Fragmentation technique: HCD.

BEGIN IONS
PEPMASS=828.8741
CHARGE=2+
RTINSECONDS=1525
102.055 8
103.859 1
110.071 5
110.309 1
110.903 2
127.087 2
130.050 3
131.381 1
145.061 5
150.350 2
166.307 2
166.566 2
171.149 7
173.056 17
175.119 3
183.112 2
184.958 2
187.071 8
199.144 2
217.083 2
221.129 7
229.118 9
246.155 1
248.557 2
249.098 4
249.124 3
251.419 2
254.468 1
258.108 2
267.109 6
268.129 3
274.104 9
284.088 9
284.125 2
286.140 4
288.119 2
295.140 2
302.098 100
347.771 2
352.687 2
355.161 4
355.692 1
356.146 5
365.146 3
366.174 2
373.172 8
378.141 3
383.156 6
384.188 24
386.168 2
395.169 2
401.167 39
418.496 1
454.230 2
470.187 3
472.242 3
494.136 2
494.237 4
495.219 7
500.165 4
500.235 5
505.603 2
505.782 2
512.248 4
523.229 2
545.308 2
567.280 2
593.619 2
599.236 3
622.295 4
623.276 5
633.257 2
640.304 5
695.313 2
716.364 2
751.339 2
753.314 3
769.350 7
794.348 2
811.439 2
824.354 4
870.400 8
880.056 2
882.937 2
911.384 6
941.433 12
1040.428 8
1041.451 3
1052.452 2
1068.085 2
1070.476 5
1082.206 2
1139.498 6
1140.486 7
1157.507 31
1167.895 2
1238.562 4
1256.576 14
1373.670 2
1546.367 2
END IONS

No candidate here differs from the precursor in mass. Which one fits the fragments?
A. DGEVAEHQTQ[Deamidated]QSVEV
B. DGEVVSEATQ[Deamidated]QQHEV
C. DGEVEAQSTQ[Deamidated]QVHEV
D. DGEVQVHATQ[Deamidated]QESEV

Pick B, DGEVVSEATQ[Deamidated]QQHEV. Series b and y, matched ions: 4 for A, 13 for B, 5 for C and 4 for D.

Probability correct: 0.99
What each peak is: 102.055 -> Imm-E, 110.071 -> Imm-H, 145.061 -> a2, 171.149 -> int(VV-CO), 173.056 -> b2, 187.071 -> int(GE), 199.144 -> int(VV), 217.083 -> int(SE), 229.118 -> y2-H2O, 249.098 -> int(HE-H2O), 258.108 -> int(Q[Deamidated]Q), 267.109 -> int(HE), 268.129 -> int(GEV-H2O), 274.104 -> a3, 284.088 -> b3-H2O, 286.140 -> int(GEV), 288.119 -> int(SEA), 302.098 -> b3, 366.174 -> y3-H2O, 373.172 -> a4, 383.156 -> b4-H2O, 384.188 -> y3, 386.168 -> int(Q[Deamidated]QQ), 395.169 -> int(QHE), 401.167 -> b4, 472.242 -> a5, 494.237 -> y4-H2O, 495.219 -> y4-NH3, 500.235 -> b5, 512.248 -> y4, 523.229 -> int(Q[Deamidated]QQH), 622.295 -> y5-H2O, 623.276 -> y5-NH3, 640.304 -> y5, 751.339 -> y6-H2O, 769.350 -> y6, 870.400 -> y7, 941.433 -> y8, 1070.476 -> y9, 1139.498 -> y10-H2O, 1140.486 -> y10-NH3, 1157.507 -> y10, 1238.562 -> y11-H2O, 1256.576 -> y11